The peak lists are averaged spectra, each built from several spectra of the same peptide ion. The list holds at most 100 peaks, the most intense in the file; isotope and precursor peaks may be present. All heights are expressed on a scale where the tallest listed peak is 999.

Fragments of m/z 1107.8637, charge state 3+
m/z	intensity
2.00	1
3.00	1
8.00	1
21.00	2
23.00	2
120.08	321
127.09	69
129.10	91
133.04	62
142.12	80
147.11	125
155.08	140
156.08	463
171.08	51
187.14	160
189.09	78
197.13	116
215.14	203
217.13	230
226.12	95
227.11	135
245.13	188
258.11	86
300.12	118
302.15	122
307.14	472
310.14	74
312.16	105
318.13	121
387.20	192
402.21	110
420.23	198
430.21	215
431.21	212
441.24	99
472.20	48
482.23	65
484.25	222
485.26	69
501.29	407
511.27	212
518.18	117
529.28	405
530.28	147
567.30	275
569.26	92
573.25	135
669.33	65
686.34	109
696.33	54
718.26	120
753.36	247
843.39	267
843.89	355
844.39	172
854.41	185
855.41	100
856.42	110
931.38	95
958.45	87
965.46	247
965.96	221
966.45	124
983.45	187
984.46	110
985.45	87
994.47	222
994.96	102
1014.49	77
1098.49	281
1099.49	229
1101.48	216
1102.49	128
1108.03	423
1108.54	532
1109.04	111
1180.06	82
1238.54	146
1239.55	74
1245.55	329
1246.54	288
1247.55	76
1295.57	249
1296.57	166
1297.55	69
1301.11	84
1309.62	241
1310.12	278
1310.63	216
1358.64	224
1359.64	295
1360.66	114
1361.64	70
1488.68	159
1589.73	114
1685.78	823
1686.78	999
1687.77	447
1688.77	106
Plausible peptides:
1. ITDTSSVFNTDLLYTIELGHGLNVAEC[Carbamidomethyl]MAH (90%)
Mods: carbamidomethylation on C27 | Chemical formula: C144H225N37O49S2 | Theoretical neutral mass: 3320.5693 Da | Share of listed intensity explained: 25% | Protein match: Fumarate reductase flavoprotein subunit (frdA, P00363) | Organism: Escherichia coli | Order taken from the database: I1-T2, D3-V7, F8-N9, T10-L12, L13-L18, G21-L22, N23-V24, A25-E26, C27-M28
Marked peaks:
* 156.08 = y1
* 120.08 = immonium F
* 1310.12 = y23²⁺ M+1
* 1295.57 = y12
* 965.46 = b9
* 1309.62 = y23²⁺
* 1310.63 = y23²⁺ M+2
* 1101.48 = y10
* 215.14 = b2
* 1296.57 = y12 M+1
* 187.14 = a2
* 1238.54 = y11
* 227.11 = y2
* 1102.49 = y10 M+1
* 966.45 = b9 M+1
* 318.13 = internal-TDT
* 718.26 = y6
* 300.12 = internal-TDT-H2O
* 518.18 = y4
* 197.13 = b2-H2O
* 686.34 = b7-H2O
* 312.16 = b3-H2O
* 931.38 = y8
* 1301.11 = y23-NH3²⁺
* 1014.49 = y18²⁺
* 1239.55 = y11 M+1
* 133.04 = immonium C(cam)

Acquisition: Taxon: Escherichia coli. These are HCD spectra.